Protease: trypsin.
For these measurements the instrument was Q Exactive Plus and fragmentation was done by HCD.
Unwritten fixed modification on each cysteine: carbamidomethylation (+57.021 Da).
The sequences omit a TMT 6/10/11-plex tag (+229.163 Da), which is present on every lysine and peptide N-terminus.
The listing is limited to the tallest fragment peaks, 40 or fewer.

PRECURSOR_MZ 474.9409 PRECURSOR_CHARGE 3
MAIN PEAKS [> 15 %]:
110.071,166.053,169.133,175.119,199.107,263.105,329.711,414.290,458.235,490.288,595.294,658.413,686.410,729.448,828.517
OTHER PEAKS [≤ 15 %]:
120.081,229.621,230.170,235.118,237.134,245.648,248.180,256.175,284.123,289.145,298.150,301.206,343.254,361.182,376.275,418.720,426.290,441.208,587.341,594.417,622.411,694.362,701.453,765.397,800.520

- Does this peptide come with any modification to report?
  Negative.

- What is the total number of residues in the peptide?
  Number of residues: 11.

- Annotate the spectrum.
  [(175.12, "y1"), (361.18, "y3"), (458.24, "y4"), (229.62, "y4(2+)"), (595.29, "y5"), (298.15, "y5(2+)"), (694.36, "y6"), (765.40, "y7"), (301.21, "b1"), (414.29, "b2"), (658.41, "b4"), (729.45, "b5"), (828.52, "b6"), (441.21, "y4-17"), (289.15, "y5-18(2+)"), (701.45, "a5"), (800.52, "a6"), (235.12, "HP internal"), (237.13, "VH internal"), (284.12, "PGE internal"), (110.07, "imm. H"), (120.08, "imm. F"), (230.17, "intact tag")]

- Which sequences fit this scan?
  ALPFAVHPGER, 99%

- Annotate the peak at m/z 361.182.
  The ion y3 gives the peak at m/z 361.182; it corresponds to the last 3 residues (GER), charge 1+.

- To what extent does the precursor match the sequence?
  With a calculated m/z of 474.9400, the error comes to +1.9 ppm.

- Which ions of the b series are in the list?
  b1, b2, b4, b5 and b6.